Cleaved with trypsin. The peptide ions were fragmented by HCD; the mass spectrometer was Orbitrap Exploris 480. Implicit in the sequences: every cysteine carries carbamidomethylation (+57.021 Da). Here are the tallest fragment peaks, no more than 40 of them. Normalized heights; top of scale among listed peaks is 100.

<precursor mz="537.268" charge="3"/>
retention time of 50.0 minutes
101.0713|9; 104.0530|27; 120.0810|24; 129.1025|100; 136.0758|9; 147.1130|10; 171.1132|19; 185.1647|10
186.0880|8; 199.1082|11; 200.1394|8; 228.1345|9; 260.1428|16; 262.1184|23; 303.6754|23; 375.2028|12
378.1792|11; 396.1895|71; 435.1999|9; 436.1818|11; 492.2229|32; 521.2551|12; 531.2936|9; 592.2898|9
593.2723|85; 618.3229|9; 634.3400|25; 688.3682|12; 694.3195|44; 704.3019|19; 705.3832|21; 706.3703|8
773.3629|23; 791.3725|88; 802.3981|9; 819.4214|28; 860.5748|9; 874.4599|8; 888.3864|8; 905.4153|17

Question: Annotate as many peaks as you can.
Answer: 129.1025 [y1-18] | 791.3725 [y7] | 593.2723 [y5] | 396.1895 [y7(2+)] | 694.3195 [y6] | 492.2229 [y4] | 819.4214 [b7] | 104.0530 [imm M] | 634.3400 [b5] | 120.0810 [imm F] | 262.1184 [int(FN)] | 773.3629 [y7-18] | 171.1132 [int(PT-28)] | 905.4153 [y8] | 260.1428 [b2] | 375.2028 [int(FNI)] | 521.2551 [b4] | 199.1082 [int(PT)] | 147.1130 [y1] | 228.1345 [int(NI)] | 435.1999 [y3] | 802.3981 [b7-17] | 101.0713 [imm Q] | 888.3864 [y8-17] | 200.1394 [int(NI-28)] | 186.0880 [int(AN)]

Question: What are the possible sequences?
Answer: MKFNIANPTTGCQK
Match probability: 99%
Other contenders: none found

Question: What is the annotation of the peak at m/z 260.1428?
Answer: The signal at m/z 260.1428 is annotated b2: the first 2 residues (MK), charge 1+.

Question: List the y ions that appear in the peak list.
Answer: y1, y3, y4, y5, y6, y7 and y8.

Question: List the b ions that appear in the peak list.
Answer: b2, b4, b5 and b7.

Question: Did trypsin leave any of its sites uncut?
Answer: 1 left uncut: after K2.